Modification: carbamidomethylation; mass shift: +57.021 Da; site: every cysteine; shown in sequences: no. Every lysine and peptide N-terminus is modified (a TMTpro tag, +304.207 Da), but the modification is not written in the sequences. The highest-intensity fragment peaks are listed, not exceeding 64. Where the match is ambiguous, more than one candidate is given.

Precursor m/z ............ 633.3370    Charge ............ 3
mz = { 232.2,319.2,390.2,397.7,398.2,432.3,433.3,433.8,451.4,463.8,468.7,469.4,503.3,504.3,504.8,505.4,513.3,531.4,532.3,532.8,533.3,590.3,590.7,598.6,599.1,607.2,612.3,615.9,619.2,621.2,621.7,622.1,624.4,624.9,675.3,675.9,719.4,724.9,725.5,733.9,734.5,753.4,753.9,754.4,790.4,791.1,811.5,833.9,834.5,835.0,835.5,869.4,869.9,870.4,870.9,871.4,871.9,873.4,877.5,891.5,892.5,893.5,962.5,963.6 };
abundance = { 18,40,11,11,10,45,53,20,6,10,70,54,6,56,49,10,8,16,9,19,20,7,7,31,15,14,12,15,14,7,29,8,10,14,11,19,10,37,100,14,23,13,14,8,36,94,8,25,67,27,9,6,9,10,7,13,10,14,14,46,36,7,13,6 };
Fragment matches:
mz,ion
232.2,y2 +GR
319.2,y3 +S
432.3,y4 +I
531.4,y5 +V
719.4,y7 +ST
834.5,y8 +D
891.5,y9 +G
962.5,y10 +A
504.3,b8(2+)
532.8,b9(2+) +G
590.3,b10(2+) +D
733.9,b13(2+) +STV
790.4,b14(2+) +I
833.9,b15(2+) +S
624.9,b11-18(2+)
675.3,b12-18(2+)
724.9,b13-18(2+)
963.6,y10 13C
Possible sequences:
* GGVFEAAAGDSTVISGR	high, 90%
PTMs: only the fixed ones
Calculated monoisotopic mass: 1896.9866 Da
Explained intensity: 33%
Bond coverage: 8 of 16
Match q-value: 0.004
Taxon: Streptomyces formicae
Stretches of unproven order: G1-A7, S11-T12, G16-R17

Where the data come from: Sample from Streptomyces formicae. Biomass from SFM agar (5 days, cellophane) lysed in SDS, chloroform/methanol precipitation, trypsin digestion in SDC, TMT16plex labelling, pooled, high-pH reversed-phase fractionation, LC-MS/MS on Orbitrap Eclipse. Conditions of this sample: material: whole-cell biomass; medium: SFM agar; time: 5 days growth. Digestion was done with trypsin. Setup: Orbitrap Eclipse, CID. Fragment m/z values are accurate only to about 0.5.